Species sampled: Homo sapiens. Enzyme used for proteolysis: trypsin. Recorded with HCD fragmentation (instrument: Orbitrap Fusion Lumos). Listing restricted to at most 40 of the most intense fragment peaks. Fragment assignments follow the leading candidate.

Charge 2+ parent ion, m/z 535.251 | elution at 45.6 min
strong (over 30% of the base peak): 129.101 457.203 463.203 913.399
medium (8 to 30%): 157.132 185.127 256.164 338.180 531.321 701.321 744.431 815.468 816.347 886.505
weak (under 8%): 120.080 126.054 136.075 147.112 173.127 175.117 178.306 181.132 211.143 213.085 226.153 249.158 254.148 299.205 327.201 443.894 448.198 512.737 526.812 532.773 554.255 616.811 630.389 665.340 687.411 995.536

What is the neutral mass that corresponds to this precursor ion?
Applying (m/z − 1.00728) × 2 yields 1068.487 Da.

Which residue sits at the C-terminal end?
Arginine, written R.

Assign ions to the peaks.
175.117 y1
338.180 y2
554.255 y4
701.321 y5
816.347 y6
913.399 y7
457.203 y7^2
254.148 b2
448.198 y7-18^2
129.101 a1
226.153 a2
213.085 int PD
120.080 imm F
136.075 imm Y

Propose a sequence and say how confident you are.
(+57.02)-VPDFSEYR
Match probability: 0.85
Alternative assignments: something else, probability 0.15

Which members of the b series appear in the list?
b2.